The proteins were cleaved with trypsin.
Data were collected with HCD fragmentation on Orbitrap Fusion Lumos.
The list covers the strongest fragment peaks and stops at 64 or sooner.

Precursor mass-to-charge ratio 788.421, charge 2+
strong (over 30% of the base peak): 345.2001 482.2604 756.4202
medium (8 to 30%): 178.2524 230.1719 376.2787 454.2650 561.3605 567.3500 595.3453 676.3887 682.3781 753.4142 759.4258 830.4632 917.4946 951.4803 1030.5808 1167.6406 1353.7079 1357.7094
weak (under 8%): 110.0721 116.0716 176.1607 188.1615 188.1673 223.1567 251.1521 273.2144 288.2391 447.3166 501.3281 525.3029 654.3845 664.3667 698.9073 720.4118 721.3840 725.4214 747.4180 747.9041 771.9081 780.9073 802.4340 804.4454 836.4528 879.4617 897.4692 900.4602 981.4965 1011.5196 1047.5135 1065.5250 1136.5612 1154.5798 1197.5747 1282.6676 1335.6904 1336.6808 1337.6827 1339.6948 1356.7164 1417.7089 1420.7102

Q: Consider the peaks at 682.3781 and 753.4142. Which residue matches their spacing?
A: The separation is 71.0361, consistent with alanine (A) at residue mass 71.0371.

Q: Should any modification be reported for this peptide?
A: Yes, namely a TMT 6/10/11-plex tag on the N-terminus, oxidation on M6 and a TMT 6/10/11-plex tag on K10.

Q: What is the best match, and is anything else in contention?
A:
1) [+229.1629]-DHLSAM[+15.9949]DNAK[+229.1629], probability 99%

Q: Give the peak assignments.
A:
110.0721: H immonium
230.1719: intact tag
345.2001: b1
376.2787: y1
447.3166: y2
454.2650: a2
482.2604: b2
561.3605: y3
567.3500: a3
595.3453: b3
654.3845: a4
664.3667: b4-H2O
676.3887: y4
682.3781: b4
725.4214: a5
753.4142: b5
756.4202: parent-CH4SO^2
759.4258: y5-CH4SO
830.4632: y6-CH4SO
836.4528: b6-CH4SO
900.4602: b6
917.4946: y7-CH4SO
951.4803: b7-CH4SO
981.4965: y7
1030.5808: y8-CH4SO
1065.5250: b8-CH4SO
1136.5612: b9-CH4SO
1167.6406: y9-CH4SO